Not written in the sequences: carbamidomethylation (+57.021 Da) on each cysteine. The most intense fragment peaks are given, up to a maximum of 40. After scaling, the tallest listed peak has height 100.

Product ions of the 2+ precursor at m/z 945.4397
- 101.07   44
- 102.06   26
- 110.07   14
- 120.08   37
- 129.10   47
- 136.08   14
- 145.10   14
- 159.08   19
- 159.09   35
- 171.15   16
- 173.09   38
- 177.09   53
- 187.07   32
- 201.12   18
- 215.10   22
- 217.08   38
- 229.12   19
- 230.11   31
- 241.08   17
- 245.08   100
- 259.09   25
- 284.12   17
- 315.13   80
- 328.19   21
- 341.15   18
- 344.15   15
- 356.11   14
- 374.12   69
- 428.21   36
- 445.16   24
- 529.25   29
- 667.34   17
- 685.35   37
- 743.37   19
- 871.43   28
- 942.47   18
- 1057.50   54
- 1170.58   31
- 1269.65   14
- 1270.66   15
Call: ADQLKEWADLVDEEATG, very strong, 99%
Mods: none
Chemical formula: C81H124N20O32
Calculated monoisotopic mass: 1888.8691 Da
Precursor mass error: -2.2 ppm
Measured neutral mass: 1888.865 Da
Peptide ends: one end was not made by the enzyme
Order not fixed by the main ion series: A1-D2, K5-E6, D12-A15, T16-G17
What each peak is: 245.08 -> internal DE, 315.13 -> b3, 374.12 -> internal DEE, 1057.50 -> b9, 177.09 -> y2, 101.07 -> Imm-Q, 173.09 -> internal AT, 217.08 -> internal DE-CO, 685.35 -> b6, 428.21 -> b4, 159.09 -> Imm-W, 187.07 -> b2, 1170.58 -> b10, 230.11 -> y3-H2O, 529.25 -> b9²⁺, 871.43 -> b7, 102.06 -> Imm-E, 259.09 -> internal EE, 445.16 -> internal DEEA, 215.10 -> internal VD, 328.19 -> internal DLV, 159.08 -> a2, 229.12 -> internal DL, 942.47 -> b8, 201.12 -> internal DL-CO, 241.08 -> internal EE-H2O, 667.34 -> b6-H2O, 344.15 -> internal VDE, 1270.66 -> b11 iso1, 1269.65 -> b11, 145.10 -> internal AT-CO, 356.11 -> internal DEE-H2O

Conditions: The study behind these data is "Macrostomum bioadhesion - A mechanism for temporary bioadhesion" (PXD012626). The sample derives from Macrostomum lignano. Conditions of this sample: strain: DV1. Protein cleavage by trypsin. Instrument used: Q Exactive. Fragmentation used: HCD.